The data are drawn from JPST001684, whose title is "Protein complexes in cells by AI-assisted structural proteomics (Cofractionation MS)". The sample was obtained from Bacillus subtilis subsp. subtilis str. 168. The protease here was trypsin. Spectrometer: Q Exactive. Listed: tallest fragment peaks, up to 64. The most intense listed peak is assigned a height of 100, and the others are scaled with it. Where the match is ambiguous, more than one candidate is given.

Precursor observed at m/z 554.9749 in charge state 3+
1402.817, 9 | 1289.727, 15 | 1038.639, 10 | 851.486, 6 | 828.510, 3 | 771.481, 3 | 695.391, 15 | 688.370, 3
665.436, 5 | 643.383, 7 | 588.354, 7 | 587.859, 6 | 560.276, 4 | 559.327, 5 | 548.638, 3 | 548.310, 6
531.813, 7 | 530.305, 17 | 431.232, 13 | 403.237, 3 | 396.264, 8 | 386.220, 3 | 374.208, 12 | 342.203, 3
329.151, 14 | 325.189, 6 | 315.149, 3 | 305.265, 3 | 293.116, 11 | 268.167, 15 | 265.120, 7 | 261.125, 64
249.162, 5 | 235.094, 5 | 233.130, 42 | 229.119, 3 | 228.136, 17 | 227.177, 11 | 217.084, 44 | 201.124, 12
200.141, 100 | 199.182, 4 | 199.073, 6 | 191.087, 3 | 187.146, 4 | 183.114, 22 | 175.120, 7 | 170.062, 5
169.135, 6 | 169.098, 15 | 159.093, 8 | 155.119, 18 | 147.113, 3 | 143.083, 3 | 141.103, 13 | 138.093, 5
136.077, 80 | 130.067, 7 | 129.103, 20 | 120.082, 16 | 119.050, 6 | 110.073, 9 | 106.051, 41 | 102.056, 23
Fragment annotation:
imm. E 102.056
y1 106.051
imm. Y 136.077
a2 200.141
y2-H2O 217.084
b2 228.136
y2 235.094
PAV internal 268.167
b3 325.189
LPY internal 374.208
KPAV internal 396.264
PYIG internal 431.232
PAVYE internal 560.276
PYIGVL internal 643.383
Putative IDs:
1. NLPYIGVLKPAVYES	probable
Formula: C79H123N17O22; Calculated monoisotopic mass: 1661.9029 Da; Intensity explained: 44%; Cleavages seen: 4 of 14; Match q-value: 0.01; Protein match: Hypoxanthine-guanine phosphoribosyltransferase (hprT, P37472); Protein's organism: Bacillus subtilis; Neutral mass: 1661.903 Da; Stretches of unproven order: N1-L2, Y4-Y13